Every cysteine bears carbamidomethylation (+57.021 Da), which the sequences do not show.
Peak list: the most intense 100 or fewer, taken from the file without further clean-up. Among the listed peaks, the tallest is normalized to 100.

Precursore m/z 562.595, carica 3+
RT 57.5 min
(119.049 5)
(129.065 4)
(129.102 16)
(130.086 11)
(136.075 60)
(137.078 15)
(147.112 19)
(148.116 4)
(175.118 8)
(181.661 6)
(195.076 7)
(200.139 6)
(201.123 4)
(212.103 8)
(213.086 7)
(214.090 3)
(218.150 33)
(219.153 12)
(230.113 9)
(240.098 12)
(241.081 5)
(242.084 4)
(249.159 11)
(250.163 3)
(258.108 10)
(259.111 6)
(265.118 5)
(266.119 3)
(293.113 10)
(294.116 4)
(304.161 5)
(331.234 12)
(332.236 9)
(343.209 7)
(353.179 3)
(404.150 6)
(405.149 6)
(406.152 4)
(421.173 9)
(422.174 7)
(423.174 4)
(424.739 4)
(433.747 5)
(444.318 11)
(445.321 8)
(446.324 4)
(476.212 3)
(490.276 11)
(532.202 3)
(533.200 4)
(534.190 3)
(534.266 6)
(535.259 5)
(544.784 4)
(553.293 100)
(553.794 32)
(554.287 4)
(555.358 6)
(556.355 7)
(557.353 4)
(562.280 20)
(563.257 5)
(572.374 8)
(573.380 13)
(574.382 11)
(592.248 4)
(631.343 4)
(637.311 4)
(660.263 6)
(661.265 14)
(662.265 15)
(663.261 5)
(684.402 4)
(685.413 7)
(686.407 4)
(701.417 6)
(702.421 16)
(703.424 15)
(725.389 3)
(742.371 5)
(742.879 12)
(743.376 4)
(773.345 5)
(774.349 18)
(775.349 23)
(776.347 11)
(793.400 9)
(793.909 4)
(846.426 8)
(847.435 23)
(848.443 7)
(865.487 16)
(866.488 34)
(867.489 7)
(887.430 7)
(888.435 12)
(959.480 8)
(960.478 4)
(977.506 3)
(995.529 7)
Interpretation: QDHPNIGTDAM(+15.99)FPAR (confidence 90%)
Elemental formula: C71H108N22O24S | Cleavages seen: 5 of 14 | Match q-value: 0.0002 | Protein: Carboxylesterase/phospholipase LipF (lipF, O06350) | Position in protein: 224-238
Fragment matches:
175.118  y1
343.209  y3
490.276  y4
592.248  b5
637.311  y5
Apparently also in the isolation window: QEYEQLIAK (2+, m/z 561.30): y1 147.112, y2 218.150, b2 258.108, y3 331.234, b3 421.173, y4 444.318, y5 572.374, y6 701.417

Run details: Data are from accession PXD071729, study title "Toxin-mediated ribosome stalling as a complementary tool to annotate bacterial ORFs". Organism of origin: Mycobacterium tuberculosis H37Rv. Enzymatic digestion was performed using trypsin. Instrument for these spectra: Orbitrap Eclipse.